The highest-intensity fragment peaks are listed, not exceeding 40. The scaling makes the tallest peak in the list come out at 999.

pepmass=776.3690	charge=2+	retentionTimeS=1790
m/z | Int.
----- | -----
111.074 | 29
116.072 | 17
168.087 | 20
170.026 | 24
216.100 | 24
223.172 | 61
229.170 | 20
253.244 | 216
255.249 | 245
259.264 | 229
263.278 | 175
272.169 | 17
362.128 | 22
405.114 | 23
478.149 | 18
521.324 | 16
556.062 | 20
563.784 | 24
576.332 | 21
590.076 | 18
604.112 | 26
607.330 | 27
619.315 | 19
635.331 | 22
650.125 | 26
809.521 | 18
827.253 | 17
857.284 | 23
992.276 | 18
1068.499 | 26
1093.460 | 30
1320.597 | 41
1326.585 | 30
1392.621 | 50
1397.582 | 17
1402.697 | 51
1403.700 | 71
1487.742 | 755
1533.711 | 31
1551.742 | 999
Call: (tmtpro)-DQSPSQM(ox)EGPR
Estimated confidence: tentative
Alternatives: nothing close
Precursor neutral mass: 1550.723 Da
Identified fragments: 272.169: y2 | 635.331: b3 | 607.330: a3 | 1551.742: precursor

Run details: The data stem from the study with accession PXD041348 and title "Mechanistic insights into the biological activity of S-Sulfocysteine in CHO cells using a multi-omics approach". The sample analysed here came from Cricetulus griseus. Experimental condition: run type: fraction series; strain: CHO-K1 GS; material: cells; extract: tryptic peptides, high pH reversed-phase fraction; fraction: fraction 1. The proteins were cleaved with trypsin. Spectra from timsTOF Pro.